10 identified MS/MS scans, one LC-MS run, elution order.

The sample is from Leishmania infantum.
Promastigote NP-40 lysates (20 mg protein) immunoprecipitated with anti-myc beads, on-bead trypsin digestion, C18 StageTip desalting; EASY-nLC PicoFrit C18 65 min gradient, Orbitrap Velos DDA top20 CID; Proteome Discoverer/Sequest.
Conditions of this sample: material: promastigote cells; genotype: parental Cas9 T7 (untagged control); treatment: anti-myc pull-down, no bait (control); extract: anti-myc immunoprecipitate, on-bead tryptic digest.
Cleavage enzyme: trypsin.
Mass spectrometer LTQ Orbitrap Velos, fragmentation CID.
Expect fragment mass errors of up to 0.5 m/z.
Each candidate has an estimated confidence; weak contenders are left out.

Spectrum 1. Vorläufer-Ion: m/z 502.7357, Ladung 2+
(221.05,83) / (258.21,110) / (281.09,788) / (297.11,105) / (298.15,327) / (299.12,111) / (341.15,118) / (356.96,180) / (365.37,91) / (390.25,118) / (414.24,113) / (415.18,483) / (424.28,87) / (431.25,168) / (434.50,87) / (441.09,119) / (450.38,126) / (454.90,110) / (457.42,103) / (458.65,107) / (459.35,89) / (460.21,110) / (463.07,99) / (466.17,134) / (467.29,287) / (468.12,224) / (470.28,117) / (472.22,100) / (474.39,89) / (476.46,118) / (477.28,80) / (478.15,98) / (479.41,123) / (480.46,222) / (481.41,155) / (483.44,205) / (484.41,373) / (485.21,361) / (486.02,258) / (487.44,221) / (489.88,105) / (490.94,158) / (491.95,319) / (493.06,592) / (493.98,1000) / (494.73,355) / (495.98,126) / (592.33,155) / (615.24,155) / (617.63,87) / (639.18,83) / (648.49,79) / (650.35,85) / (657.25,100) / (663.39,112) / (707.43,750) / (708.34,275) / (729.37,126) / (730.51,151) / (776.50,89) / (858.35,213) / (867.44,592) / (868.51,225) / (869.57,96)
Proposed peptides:
#1 HC(cam)GFLNEK [confident, 99%]
Calculated monoisotopic mass: 1003.4546 Da
Error: +2.3 ppm
Backbone bonds with an ion: 6 of 7
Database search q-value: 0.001
Species: Leishmania infantum
Observed mass: 1003.457 Da
Order taken from the database: F4-L5
Peak assignments: 493.98 is precursor-18^2; 707.43 is y6; 867.44 is y7; 298.15 is b2; 708.34 is y6+i; 868.51 is y7+i; 858.35 is b7; 615.24 is b5; 729.37 is b6; 390.25 is y3; 258.21 is y2-18; 650.35 is y5

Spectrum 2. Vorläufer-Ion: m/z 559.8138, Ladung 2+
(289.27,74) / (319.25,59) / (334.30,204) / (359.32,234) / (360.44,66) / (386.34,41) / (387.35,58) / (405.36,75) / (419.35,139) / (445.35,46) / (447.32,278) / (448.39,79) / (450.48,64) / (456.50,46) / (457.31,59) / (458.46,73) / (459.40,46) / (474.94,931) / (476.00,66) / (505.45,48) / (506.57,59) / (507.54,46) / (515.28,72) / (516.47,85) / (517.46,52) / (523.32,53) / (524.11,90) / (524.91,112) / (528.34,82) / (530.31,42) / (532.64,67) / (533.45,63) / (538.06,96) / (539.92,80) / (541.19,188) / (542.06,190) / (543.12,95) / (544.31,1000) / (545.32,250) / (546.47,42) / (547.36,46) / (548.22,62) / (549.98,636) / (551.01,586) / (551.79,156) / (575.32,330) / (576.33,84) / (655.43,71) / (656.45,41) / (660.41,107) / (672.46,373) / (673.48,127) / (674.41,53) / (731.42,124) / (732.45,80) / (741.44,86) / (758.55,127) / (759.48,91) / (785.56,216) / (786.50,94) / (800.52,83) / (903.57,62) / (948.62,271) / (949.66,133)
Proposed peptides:
#1 AVYLQPGATAK [confident, 99%]
Calculated monoisotopic mass: 1117.6132 Da
Error: -0.1 ppm
Backbone bonds with an ion: 5 of 10
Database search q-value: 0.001
Species: Leishmania infantum
Observed mass: 1117.613 Da
Order taken from the database: A1-V2, P6-A8, T9-K11
Peak assignments: 544.31 is y6; 474.94 is y9^2; 672.46 is y7; 575.32 is b5; 447.32 is b4 or y5; 948.62 is y9; 545.32 is y6+i; 785.56 is y8; 334.30 is b3; 419.35 is a4; 949.66 is y9+i; 673.48 is y7+i; 786.50 is y8+i; 576.33 is b5+i; 800.52 is b8; 319.25 is y3; 547.36 is a5

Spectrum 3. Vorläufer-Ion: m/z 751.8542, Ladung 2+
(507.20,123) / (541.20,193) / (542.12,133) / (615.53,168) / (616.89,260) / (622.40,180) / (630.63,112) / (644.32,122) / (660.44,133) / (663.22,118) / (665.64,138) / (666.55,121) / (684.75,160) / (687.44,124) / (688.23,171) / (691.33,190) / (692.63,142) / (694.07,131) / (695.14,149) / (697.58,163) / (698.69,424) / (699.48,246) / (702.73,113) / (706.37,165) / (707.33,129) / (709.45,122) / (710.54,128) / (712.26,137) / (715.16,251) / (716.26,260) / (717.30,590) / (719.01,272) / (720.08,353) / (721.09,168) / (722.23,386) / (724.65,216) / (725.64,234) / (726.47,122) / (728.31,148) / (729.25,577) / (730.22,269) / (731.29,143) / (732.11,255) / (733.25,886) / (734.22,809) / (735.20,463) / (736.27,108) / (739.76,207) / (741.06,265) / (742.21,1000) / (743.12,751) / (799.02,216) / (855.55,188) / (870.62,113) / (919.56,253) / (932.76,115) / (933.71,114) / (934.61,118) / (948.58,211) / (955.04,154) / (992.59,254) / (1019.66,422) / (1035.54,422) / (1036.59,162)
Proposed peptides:
#1 APADLSSYESTYAK [probable, 90%]
Calculated monoisotopic mass: 1501.6937 Da
Error: +0.1 ppm
Backbone bonds with an ion: 2 of 13
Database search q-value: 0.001
Observed mass: 1501.694 Da
Order taken from the database: A1-L5, S7-K14
Peak assignments: 1035.54 is y9; 948.58 is y8; 1036.59 is y9+i

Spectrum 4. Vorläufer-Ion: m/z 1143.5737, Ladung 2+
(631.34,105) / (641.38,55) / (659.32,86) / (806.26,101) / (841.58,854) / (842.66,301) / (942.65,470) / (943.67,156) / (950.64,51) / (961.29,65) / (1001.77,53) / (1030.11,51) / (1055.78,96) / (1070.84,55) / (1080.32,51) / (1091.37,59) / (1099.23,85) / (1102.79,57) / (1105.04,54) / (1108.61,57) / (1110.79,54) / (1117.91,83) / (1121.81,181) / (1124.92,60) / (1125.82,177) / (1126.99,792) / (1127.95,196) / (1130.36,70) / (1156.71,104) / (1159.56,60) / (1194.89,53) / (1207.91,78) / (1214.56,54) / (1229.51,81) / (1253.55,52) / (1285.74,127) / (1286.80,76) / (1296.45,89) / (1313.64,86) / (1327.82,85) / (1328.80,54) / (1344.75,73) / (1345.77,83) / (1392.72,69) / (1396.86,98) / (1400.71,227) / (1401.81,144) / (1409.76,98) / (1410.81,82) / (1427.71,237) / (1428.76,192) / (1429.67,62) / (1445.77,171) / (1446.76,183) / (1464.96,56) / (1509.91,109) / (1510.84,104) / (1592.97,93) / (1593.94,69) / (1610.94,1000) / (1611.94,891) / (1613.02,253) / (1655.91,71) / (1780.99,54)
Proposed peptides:
#1 FDENGLPIDETLTPEQVIQK [probable, 90%]
Calculated monoisotopic mass: 2285.1427 Da
Error: -4.3 ppm
Backbone bonds with an ion: 8 of 19
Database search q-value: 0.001
Species: Leishmania infantum
Observed mass: 2285.133 Da
Order taken from the database: F1-N4, G5-L6, P7-I8, P14-K20
Peak assignments: 1610.94 is y14; 1611.94 is y14+i; 841.58 is y7; 942.65 is y8; 842.66 is y7+i; 1427.71 is b13-18; 1400.71 is y12; 1446.76 is b13+i; 1445.77 is b13; 943.67 is y8+i; 1401.81 is y12+i; 1285.74 is y11; 1156.71 is y10; 806.26 is y14^2; 1055.78 is y9; 1592.97 is y14-18; 659.32 is b6-17; 1286.80 is y11+i; 1344.75 is b12; 1214.56 is b11-17; 1780.99 is y16

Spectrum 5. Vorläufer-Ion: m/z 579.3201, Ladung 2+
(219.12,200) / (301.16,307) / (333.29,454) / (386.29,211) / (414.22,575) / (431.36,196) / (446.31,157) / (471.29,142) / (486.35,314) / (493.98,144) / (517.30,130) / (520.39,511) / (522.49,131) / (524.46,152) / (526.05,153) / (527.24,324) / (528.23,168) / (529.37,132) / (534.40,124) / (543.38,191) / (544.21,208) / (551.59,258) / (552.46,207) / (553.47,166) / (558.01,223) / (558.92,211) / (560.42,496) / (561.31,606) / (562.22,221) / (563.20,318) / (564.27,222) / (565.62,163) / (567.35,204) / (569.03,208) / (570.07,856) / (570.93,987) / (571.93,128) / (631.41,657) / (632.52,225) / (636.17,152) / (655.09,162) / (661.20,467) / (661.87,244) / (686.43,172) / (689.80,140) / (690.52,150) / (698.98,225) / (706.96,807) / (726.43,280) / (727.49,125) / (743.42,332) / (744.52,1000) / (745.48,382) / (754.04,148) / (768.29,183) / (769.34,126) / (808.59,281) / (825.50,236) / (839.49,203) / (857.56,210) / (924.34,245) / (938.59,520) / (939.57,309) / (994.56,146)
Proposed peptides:
#1 DANLLNALWK [confident, 99%]
Calculated monoisotopic mass: 1156.6241 Da
Error: +1.4 ppm
Backbone bonds with an ion: 7 of 9
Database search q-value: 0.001
Species: Leishmania infantum
Observed mass: 1156.626 Da
Order taken from the database: D1-A2, W9-K10
Peak assignments: 744.52 is y6; 570.07 is precursor-18^2; 631.41 is y5; 414.22 is b4; 333.29 is y2; 745.48 is y6+i; 527.24 is b5; 486.35 is y8^2; 301.16 is b3; 825.50 is b8; 632.52 is y5+i; 386.29 is a4; 857.56 is y7; 446.31 is y3; 994.56 is b9-17; 517.30 is y4

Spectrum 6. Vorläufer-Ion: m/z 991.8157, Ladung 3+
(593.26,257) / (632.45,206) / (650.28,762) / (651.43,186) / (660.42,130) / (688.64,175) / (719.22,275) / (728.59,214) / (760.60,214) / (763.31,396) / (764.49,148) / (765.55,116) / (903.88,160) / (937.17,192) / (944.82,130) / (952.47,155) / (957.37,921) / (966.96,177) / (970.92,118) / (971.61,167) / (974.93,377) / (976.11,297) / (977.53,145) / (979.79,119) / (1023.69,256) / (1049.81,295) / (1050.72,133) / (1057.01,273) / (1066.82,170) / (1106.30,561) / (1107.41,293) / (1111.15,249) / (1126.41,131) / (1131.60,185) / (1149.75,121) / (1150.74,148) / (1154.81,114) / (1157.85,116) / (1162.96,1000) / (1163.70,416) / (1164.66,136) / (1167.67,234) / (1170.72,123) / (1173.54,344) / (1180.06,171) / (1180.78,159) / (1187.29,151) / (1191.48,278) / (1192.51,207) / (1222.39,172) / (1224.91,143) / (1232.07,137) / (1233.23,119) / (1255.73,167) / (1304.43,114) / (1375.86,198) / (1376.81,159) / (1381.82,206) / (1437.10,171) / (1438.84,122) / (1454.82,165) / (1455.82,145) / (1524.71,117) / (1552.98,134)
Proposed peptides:
#1 EALQAFSDGFTSTVSGPVGVFLIGSDDEK [probable, 90%]
Calculated monoisotopic mass: 2972.4291 Da
Error: -1.3 ppm
Backbone bonds with an ion: 10 of 28
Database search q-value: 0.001
Species: Leishmania infantum
Observed mass: 2972.425 Da
Order taken from the database: E1-F6, S7-D8, G9-T11, S12-V14, S15-G16, P17-V20, S25-K29
Peak assignments: 1162.96 is b23^2; 650.28 is y6; 1106.30 is b22^2; 763.31 is y7; 1049.81 is b21^2; 1191.48 is b24^2; 1057.01 is y21^2; 593.26 is y5; 1023.69 is y9; 1167.67 is b11; 760.60 is y15^2; 632.45 is a6 or y6-18; 1375.86 is y13; 651.43 is y6+i; 688.64 is y13^2; 1454.82 is b14; 903.88 is y18^2; 1376.81 is y13+i; 764.49 is y7+i; 1455.82 is b14+i; 660.42 is b6; 1157.85 is y23^2

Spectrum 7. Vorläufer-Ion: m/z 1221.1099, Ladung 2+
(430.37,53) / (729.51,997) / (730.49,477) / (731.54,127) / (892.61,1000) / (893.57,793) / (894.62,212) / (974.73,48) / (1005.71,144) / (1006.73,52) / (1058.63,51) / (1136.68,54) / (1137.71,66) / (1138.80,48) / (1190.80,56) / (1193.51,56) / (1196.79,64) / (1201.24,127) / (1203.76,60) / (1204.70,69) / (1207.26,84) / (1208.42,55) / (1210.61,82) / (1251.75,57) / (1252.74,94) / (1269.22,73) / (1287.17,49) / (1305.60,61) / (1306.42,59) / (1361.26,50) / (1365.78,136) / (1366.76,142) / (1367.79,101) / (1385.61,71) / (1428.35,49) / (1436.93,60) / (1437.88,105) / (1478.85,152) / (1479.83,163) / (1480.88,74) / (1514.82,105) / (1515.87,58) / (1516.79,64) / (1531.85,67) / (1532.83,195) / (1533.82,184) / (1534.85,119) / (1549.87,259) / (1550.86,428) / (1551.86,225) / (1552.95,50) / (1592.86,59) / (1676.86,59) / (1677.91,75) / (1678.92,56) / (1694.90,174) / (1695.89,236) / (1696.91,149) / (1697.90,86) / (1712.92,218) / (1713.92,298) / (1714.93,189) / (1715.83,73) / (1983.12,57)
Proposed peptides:
#1 TSTAVFENILNDMIYPSDVVGR [probable, 90%]
Calculated monoisotopic mass: 2440.1944 Da
Error: +4.4 ppm
Backbone bonds with an ion: 8 of 21
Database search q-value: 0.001
Species: Leishmania infantum
Observed mass: 2440.205 Da
Order taken from the database: T1-I9, P16-D18, V19-R22
Peak assignments: 892.61 is y8; 729.51 is y7; 730.49 is y7+i; 1549.87 is b14; 1695.89 is b15-17; 1712.92 is b15; 1532.83 is b14-17; 1533.82 is b14-17+i; 1694.90 is b15-18; 1479.83 is y13+i; 1478.85 is y13; 1696.91 is b15-17+i; 1005.71 is y9; 1366.76 is y12+i; 1365.78 is y12; 1531.85 is b14-18; 1305.60 is b12; 1436.93 is b13; 1306.42 is b12+i; 1251.75 is y11; 1190.80 is b11; 1136.68 is y10; 430.37 is y4; 1006.73 is y9+i; 1058.63 is b10-18

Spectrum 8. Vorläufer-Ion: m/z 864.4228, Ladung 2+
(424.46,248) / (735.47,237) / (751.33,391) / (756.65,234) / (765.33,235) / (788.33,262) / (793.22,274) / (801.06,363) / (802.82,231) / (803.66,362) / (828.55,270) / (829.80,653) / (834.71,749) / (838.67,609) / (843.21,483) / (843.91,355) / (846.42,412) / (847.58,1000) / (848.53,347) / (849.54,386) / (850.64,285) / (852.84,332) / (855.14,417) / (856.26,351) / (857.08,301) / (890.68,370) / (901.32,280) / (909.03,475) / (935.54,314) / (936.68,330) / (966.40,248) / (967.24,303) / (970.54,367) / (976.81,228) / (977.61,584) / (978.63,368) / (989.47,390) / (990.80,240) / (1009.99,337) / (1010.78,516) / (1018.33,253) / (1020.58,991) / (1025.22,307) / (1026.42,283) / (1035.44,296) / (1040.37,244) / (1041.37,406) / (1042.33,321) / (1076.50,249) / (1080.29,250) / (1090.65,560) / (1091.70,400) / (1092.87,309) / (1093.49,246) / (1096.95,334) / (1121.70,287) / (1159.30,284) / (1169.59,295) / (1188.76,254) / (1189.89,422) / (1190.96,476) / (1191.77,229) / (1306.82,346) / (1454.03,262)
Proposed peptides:
#1 C(cam)NFSEISSMLADLIK [probable, 90%]
Calculated monoisotopic mass: 1726.8270 Da
Error: +2.3 ppm
Backbone bonds with an ion: 7 of 14
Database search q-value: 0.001
Species: Leishmania infantum
Observed mass: 1726.831 Da
Order taken from the database: C1-N2, S4-E5, M9-L10, A11-K15
Peak assignments: 977.61 is y9; 1090.65 is y10; 1091.70 is y10+i; 751.33 is b6; 890.68 is y8; 978.63 is y9+i; 803.66 is y7; 1306.82 is y12; 1169.59 is b10; 1454.03 is y13

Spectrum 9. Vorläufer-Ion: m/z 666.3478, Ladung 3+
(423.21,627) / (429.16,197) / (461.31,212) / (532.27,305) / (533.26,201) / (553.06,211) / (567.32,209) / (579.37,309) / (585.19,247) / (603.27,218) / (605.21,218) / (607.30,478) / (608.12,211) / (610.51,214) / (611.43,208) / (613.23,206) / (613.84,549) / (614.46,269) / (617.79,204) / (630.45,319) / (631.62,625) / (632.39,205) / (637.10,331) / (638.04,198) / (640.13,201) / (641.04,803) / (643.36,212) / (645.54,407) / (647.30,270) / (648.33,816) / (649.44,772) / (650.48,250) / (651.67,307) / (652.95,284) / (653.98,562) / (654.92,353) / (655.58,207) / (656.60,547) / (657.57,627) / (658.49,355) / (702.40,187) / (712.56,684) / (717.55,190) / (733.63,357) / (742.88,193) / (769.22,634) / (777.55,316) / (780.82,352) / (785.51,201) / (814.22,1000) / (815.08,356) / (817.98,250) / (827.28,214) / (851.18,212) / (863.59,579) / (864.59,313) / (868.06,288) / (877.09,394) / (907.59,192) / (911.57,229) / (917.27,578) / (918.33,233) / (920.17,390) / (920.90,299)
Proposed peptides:
#1 SALVGDATDLFDFIAQSVK [probable, 90%]
Calculated monoisotopic mass: 1996.0153 Da
Error: +3.1 ppm
Backbone bonds with an ion: 10 of 18
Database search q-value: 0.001
Observed mass: 1996.022 Da
Order taken from the database: S1-A2, D6-A7, T8-F11, Q16-K19
Peak assignments: 814.22 is y15^2; 769.22 is b15^2; 863.59 is y16^2; 645.54 is y6; 920.17 is y17^2; 733.63 is b14^2; 532.27 is y5; 614.46 is b7; 603.27 is b12^2; 461.31 is y4; 785.51 is y14^2; 907.59 is y8

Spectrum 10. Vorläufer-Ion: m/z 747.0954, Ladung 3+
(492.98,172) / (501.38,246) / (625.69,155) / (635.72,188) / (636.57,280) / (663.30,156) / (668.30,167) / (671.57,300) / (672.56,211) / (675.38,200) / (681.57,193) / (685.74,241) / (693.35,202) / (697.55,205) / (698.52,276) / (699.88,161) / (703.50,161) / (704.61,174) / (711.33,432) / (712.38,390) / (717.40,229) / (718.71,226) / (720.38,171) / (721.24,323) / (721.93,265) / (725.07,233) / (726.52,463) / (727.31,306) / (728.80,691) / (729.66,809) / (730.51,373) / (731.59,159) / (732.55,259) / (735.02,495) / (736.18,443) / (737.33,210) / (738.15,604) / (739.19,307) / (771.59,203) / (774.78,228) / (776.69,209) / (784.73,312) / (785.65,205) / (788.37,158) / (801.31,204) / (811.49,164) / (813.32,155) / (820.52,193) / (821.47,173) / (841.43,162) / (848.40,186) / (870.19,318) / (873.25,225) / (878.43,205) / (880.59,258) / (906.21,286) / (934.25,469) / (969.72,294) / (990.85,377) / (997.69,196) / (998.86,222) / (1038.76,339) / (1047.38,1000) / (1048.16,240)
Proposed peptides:
#1 KDDVALVTAAAGGTGQIAVQLLK [confident, 99%]
Calculated monoisotopic mass: 2238.2583 Da
Error: +2.7 ppm
Backbone bonds with an ion: 10 of 22
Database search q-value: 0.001
Observed mass: 2238.264 Da
Order taken from the database: K1-D2, D3-A10, A11-T14, G15-Q16
Peak assignments: 1047.38 is b22^2; 728.80 is b16^2; 934.25 is b20^2; 990.85 is b21^2; 870.19 is b19^2; 784.73 is y7; 671.57 is y6; 969.72 is y9; 501.38 is y4; 998.86 is y21^2; 785.65 is y7+i; 820.52 is b18^2; 492.98 is b10^2